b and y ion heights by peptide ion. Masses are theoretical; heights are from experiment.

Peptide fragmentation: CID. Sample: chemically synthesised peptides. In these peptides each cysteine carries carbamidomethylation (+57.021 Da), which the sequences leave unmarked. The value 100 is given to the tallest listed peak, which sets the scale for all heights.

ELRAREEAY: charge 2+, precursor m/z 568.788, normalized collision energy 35
m/z 182.081: 4 (y1); m/z 243.134: 1 (b2)
m/z 253.118: 3 (y2); m/z 313.690: 4 (b5 2+)
m/z 334.156: 1 (y5 2+); m/z 369.674: 2 (y6 2+)
m/z 378.212: 8 (b6 2+); m/z 382.161: 1 (y3)
m/z 399.235: 2 (b3); m/z 442.733: 17 (b7 2+)
m/z 447.725: 2 (y7 2+); m/z 470.272: 2 (b4)
m/z 478.251: 22 (b8 2+); m/z 504.267: 100 (y8 2+)
m/z 626.373: 1 (b5); m/z 667.305: 1 (y5)
m/z 738.342: 8 (y6); m/z 755.416: 1 (b6)
m/z 884.458: 1 (b7); m/z 894.443: 1 (y7)
m/z 955.496: 1 (b8); m/z 1007.527: 1 (y8)

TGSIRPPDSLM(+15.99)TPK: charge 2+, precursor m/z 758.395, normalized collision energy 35
m/z 244.166: 21 (y2); m/z 246.108: 1 (b3)
m/z 345.213: 10 (y3); m/z 355.203: 1 (b7 2+)
m/z 359.193: 2 (b4); m/z 404.199: 1 (y7 2+)
m/z 452.726: 2 (y8 2+); m/z 456.233: 2 (b9 2+)
m/z 492.249: 6 (y4); m/z 501.252: 4 (y9 2+)
m/z 512.775: 4 (b10 2+); m/z 515.294: 41 (b5)
m/z 579.303: 3 (y10 2+); m/z 586.292: 10 (b11 2+)
m/z 605.333: 9 (y5); m/z 612.346: 4 (b6)
m/z 635.845: 3 (y11 2+); m/z 636.816: 8 (b12 2+)
m/z 679.361: 9 (y12 2+); m/z 685.343: 7 (b13 2+)
m/z 692.365: 68 (y6); m/z 707.872: 3 (y13 2+)
m/z 709.399: 4 (b7); m/z 807.392: 3 (y7)
m/z 824.426: 100 (b8); m/z 904.444: 2 (y8)
m/z 911.458: 6 (b9); m/z 1001.497: 37 (y9)
m/z 1024.542: 18 (b10); m/z 1157.598: 2 (y10)
m/z 1171.578: 17 (b11); m/z 1270.682: 1 (y11)
m/z 1272.625: 38 (b12); m/z 1357.714: 1 (y12)
m/z 1369.678: 2 (b13)

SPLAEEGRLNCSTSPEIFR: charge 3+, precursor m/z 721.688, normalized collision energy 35
m/z 298.176: 10 (b3); m/z 322.187: 3 (y2)
m/z 331.187: 5 (y5 2+); m/z 369.213: 12 (b4)
m/z 374.703: 2 (y6 2+); m/z 420.714: 2 (b8 2+)
m/z 425.227: 1 (y7 2+); m/z 435.271: 5 (y3)
m/z 477.256: 3 (b9 2+); m/z 498.256: 10 (b5)
m/z 534.278: 11 (b10 2+); m/z 548.758: 6 (y9 2+)
m/z 564.314: 3 (y4); m/z 605.780: 6 (y10 2+)
m/z 614.293: 19 (b11 2+); m/z 627.298: 11 (b6)
m/z 657.809: 5 (b12 2+); m/z 661.367: 46 (y5)
m/z 662.322: 17 (y11 2+); m/z 684.320: 1 (b7)
m/z 708.333: 10 (b13 2+); m/z 740.372: 5 (y12 2+)
m/z 748.399: 28 (y6); m/z 751.849: 10 (b14 2+)
m/z 768.883: 51 (y13 2+); m/z 833.404: 47 (y14 2+)
m/z 840.421: 5 (b8); m/z 849.446: 18 (y7)
m/z 864.896: 1 (b16 2+); m/z 933.444: 100 (y16 2+)
m/z 936.479: 19 (y8); m/z 953.505: 7 (b9)
m/z 989.986: 44 (y17 2+); m/z 994.973: 2 (b18 2+)
m/z 1038.513: 1 (y18 2+); m/z 1067.548: 4 (b10)
m/z 1096.509: 7 (y9); m/z 1210.552: 1 (y10)
m/z 1227.579: 1 (b11); m/z 1314.611: 1 (b12)
m/z 1323.636: 1 (y11); m/z 1415.658: 1 (b13)
m/z 1502.690: 2 (b14)

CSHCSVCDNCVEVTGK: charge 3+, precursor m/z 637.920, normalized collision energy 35
m/z 204.134: 10 (y2); m/z 248.070: 2 (b2)
m/z 267.150: 1 (y5 2+); m/z 273.083: 1 (b4 2+)
m/z 305.182: 48 (y3); m/z 316.599: 3 (b5 2+)
m/z 316.684: 3 (y6 2+); m/z 366.134: 12 (b6 2+)
m/z 385.129: 4 (b3); m/z 396.700: 14 (y7 2+)
m/z 404.250: 41 (y4); m/z 446.149: 26 (b7 2+)
m/z 453.721: 17 (y8 2+); m/z 503.662: 30 (b8 2+)
m/z 511.235: 12 (y9 2+); m/z 533.293: 100 (y5)
m/z 545.159: 7 (b4); m/z 560.684: 38 (b9 2+)
m/z 591.250: 90 (y10 2+); m/z 632.192: 77 (b5)
m/z 632.361: 77 (y6); m/z 684.300: 2 (y12 2+)
m/z 690.233: 30 (b11 2+); m/z 731.260: 53 (b6)
m/z 754.755: 40 (b12 2+); m/z 764.315: 4 (y13 2+)
m/z 792.392: 56 (y7); m/z 804.289: 53 (b13 2+)
m/z 832.845: 3 (y14 2+); m/z 854.813: 49 (b14 2+)
m/z 876.361: 1 (y15 2+); m/z 883.323: 8 (b15 2+)
m/z 891.291: 17 (b7); m/z 906.435: 25 (y8)
m/z 1006.318: 13 (b8); m/z 1021.462: 31 (y9)
m/z 1120.360: 8 (b9); m/z 1181.493: 15 (y10)
m/z 1280.561: 1 (y11); m/z 1379.460: 1 (b11)
m/z 1508.502: 1 (b12)